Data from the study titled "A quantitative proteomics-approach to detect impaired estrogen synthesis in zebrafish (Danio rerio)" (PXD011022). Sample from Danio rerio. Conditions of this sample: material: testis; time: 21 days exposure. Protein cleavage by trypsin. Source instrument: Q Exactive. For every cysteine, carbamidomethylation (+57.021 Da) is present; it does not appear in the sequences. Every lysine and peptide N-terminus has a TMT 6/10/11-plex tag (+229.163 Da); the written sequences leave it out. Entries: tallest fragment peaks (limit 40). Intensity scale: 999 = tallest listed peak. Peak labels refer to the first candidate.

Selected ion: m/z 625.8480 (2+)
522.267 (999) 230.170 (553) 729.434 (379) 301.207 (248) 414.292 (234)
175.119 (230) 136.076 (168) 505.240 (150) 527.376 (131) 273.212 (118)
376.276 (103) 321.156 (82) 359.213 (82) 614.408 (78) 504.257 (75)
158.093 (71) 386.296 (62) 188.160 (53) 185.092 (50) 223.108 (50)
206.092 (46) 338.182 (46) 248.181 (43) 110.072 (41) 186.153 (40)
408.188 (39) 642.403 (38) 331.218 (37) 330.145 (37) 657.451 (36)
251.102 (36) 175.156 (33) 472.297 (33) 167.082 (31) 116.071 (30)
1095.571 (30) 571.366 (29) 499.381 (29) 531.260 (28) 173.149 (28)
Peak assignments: y1 +R = 175.119, y2 +Y = 338.182, y4 +PS = 522.267, b1 +A = 301.207, b2 +L = 414.292, b3 +L = 527.376, b4 +S = 614.408, b5 +D = 729.434, y1-NH3 = 158.093, y2-NH3 = 321.156, y3-NH3 = 408.188, y4-H2O = 504.257, y4-NH3 = 505.240, a1 = 273.212, a2 = 386.296, a3 = 499.381, internal PS-H2O = 167.082, internal PS = 185.092, internal SY-CO = 223.108, internal SY = 251.102, imm(Y) = 136.076, whole tag = 230.170
Match: ALLSDPSYR
Posterior probability: 99%
Modifications: only the fixed ones; Molecular formula: C53[13C]4H92N13[15N]O17; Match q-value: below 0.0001; Organism: Danio rerio; Observed mass: 1249.681 Da